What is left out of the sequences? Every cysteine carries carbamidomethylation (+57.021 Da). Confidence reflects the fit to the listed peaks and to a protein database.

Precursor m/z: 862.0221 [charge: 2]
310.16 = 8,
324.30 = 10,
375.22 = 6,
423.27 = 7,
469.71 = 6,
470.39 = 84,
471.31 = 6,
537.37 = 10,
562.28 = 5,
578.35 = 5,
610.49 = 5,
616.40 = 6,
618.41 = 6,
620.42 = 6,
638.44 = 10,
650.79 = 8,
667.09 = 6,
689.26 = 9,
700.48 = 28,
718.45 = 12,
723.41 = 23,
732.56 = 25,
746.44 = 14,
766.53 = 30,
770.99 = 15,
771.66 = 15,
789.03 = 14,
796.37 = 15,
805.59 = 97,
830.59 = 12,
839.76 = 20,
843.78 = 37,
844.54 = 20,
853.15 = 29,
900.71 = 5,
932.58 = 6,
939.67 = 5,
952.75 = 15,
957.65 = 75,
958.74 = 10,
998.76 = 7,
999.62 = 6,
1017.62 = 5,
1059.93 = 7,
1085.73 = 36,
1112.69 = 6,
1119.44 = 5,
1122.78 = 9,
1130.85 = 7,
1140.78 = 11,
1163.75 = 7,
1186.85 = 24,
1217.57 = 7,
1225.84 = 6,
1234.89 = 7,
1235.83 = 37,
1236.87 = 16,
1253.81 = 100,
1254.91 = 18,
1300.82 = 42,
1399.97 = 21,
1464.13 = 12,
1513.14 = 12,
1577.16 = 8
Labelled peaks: 324.30 = b3, 423.27 = b4, 470.39 = y4, 471.31 = y4 isotope, 537.37 = b5, 610.49 = a6, 620.42 = b6-H2O, 638.44 = b6, 700.48 = y13++, 732.56 = b14++, 766.53 = b7, 771.66 = y7, 789.03 = b15++, 805.59 = y15++ or b8-H2O, 853.15 = p-H2O++, 900.71 = y8, 939.67 = y9-H2O, 952.75 = b9, 957.65 = y9, 958.74 = y9 isotope, 1085.73 = y10, 1112.69 = a11, 1122.78 = b11-H2O, 1140.78 = b11, 1186.85 = y11, 1225.84 = a12, 1235.83 = b12-H2O, 1236.87 = b12-H2O isotope, 1253.81 = b12, 1254.91 = b12 isotope, 1300.82 = y12, 1399.97 = y13, 1513.14 = y14, 1577.16 = b15
Best candidate: IPIVNTKGESTIPLIK
How sure: almost certain, 99%
Could also be: none found
Mods: none
Formula: C79H139N19O23
Intensity explained: 73%
Bonds covered: 12 of 15
Species: Staphylococcus aureus
Precursor neutral mass: 1722.030 Da
Stretches of unproven order: I1-P2, S10-T11, P13-L14

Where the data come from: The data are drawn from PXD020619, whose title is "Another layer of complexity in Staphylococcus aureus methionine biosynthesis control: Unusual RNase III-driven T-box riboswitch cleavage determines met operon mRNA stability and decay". Derived from Staphylococcus aureus subsp. aureus str. Newman. Proteins were proteolysed with trypsin. Expect fragment mass errors of up to 0.5 m/z.